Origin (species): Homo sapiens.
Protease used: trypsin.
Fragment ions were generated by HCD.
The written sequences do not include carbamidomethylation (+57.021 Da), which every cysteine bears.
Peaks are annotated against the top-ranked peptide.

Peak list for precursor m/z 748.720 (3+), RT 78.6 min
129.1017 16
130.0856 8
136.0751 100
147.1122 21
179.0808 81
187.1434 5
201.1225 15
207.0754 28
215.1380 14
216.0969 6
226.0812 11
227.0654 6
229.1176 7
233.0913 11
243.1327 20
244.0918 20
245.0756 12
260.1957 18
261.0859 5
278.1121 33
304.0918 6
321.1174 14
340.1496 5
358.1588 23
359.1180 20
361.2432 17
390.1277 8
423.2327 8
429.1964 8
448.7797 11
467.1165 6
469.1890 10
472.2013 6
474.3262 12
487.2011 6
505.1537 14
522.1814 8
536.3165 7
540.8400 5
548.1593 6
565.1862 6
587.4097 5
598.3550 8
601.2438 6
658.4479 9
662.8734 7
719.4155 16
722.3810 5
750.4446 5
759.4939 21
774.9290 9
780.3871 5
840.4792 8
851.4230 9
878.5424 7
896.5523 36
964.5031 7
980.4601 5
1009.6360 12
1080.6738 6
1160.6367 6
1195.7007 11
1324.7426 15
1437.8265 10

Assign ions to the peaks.
147.11 = y1, 260.20 = y2, 361.24 = y3, 474.33 = y4, 587.41 = y5, 658.45 = y6, 759.49 = y7, 896.55 = y8, 448.78 = y8^2, 1009.64 = y9, 1080.67 = y10, 540.84 = y10^2, 1195.70 = y11, 598.36 = y11^2, 1324.74 = y12, 662.87 = y12^2, 1437.83 = y13, 719.42 = y13^2, 840.48 = y15^2, 207.08 = b1, 321.12 = b2, 565.19 = b4, 129.10 = y1-H2O, 130.09 = y1-NH3, 878.54 = y8-H2O, 774.93 = y14-H2O^2, 304.09 = b2-NH3, 548.16 = b4-NH3, 179.08 = a1, 187.14 = int LT-CO, 201.12 = int DL-CO, 215.14 = int LT, 216.10 = int NE-CO, 226.08 = int NE-H2O, 227.07 = int ED-H2O, 229.12 = int DL, 243.13 = int LE, 244.09 = int NE, 245.08 = int ED, 340.15 = int EDL-H2O, 358.16 = int EDL, 359.12 = int NED, 423.23 = int AIHT, 429.20 = int LEDA, 472.20 = int NEDL, 487.20 = int EDLE, 136.08 = Imm-Y

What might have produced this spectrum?
1) (+43.01)-YNEDLELEDAIHTAILTLK	99%

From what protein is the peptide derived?
Proteasome subunit alpha type-2 (PSMA2, P25787), residues 178 to 196.

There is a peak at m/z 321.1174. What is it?
m/z: 321.1174 | Ion: b2 | Description: the first 2 residues (YN), charge 1+